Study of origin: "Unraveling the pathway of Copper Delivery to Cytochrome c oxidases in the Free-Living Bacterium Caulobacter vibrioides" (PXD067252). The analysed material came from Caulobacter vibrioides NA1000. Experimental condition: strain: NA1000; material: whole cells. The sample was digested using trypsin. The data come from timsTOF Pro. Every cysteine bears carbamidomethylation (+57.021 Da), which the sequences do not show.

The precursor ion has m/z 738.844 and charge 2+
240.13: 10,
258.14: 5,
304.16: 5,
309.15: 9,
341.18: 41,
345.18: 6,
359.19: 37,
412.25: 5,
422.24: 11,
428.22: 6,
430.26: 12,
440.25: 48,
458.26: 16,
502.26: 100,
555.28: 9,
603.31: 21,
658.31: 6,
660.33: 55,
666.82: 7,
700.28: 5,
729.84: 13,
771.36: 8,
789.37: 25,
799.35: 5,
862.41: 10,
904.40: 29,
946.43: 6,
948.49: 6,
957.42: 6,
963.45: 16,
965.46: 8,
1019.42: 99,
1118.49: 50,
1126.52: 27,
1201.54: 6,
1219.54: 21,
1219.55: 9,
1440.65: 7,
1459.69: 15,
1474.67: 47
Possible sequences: {"GSLTVDDEGTPTER": 0.99}
Bond coverage: 10 of 13; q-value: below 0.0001; Organism: Caulobacter vibrioides; Order taken from the database: G1-S2, P11-T12, E13-R14
Identified fragments:
240.13: 10 [b3-H2O],
258.14: 5 [b3],
304.16: 5 [y2],
309.15: 9 [?],
341.18: 41 [b4-H2O],
345.18: 6 [?],
359.19: 37 [b4],
412.25: 5 [?],
422.24: 11 [?],
428.22: 6 [?],
430.26: 12 [a5],
440.25: 48 [b5-H2O],
458.26: 16 [b5],
502.26: 100 [y4],
555.28: 9 [b6-H2O],
603.31: 21 [y5],
658.31: 6 [y12-NH3^2],
660.33: 55 [y6],
666.82: 7 [y12^2],
700.28: 5 [?],
729.84: 13 [precursor-H2O^2],
771.36: 8 [y7-H2O],
789.37: 25 [y7],
799.35: 5 [b8-H2O],
862.41: 10 [?],
904.40: 29 [y8],
946.43: 6 [?],
948.49: 6 [?],
957.42: 6 [b10-H2O],
963.45: 16 [?],
965.46: 8 [?],
1019.42: 99 [y9],
1118.49: 50 [y10],
1126.52: 27 [?],
1201.54: 6 [y11-H2O],
1219.54: 21 [y11],
1219.55: 9 [?],
1440.65: 7 [?],
1459.69: 15 [?],
1474.67: 47 [?]